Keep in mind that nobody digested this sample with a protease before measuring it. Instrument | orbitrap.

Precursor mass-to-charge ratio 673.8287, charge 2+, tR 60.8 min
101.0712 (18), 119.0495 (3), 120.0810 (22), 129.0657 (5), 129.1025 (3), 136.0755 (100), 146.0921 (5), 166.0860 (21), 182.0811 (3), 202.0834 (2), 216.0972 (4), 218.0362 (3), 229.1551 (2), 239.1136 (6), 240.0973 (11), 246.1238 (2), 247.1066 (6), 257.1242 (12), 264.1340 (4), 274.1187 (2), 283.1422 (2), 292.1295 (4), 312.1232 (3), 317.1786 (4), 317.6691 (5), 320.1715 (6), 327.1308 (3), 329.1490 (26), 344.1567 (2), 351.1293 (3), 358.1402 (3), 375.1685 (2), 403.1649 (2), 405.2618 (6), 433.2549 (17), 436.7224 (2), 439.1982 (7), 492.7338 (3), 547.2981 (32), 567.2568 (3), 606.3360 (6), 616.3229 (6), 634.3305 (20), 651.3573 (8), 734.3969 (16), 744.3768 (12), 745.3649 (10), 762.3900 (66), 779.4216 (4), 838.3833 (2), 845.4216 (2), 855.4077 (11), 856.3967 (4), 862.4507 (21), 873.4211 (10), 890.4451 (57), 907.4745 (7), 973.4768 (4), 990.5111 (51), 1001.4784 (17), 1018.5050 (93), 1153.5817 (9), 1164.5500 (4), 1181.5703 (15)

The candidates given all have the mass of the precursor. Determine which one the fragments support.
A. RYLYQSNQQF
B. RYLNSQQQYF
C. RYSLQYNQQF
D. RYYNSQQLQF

(B)

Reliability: confident, 99%
Labelled peaks:
mz,ion
101.07,Imm-Q
120.08,Imm-F
136.08,Imm-Y
166.09,y1
202.08,int. NS
216.10,int. SQ
257.12,int. QQ
264.13,int. QY-CO
292.13,int. QY
317.67,b5++
320.17,b2
329.15,y2
344.16,int. SQQ
405.26,a3
433.25,b3
436.72,b7-H2O++
439.20,y3-H2O
547.30,b4
567.26,y4-H2O
606.34,a5
616.32,b5-H2O
634.33,b5
734.40,a6
744.38,b6-H2O
745.36,b6-NH3
762.39,b6
862.45,a7
873.42,b7-NH3
890.45,b7
990.51,a8
1001.48,b8-NH3
1018.51,b8
1164.55,b9-NH3
1181.57,b9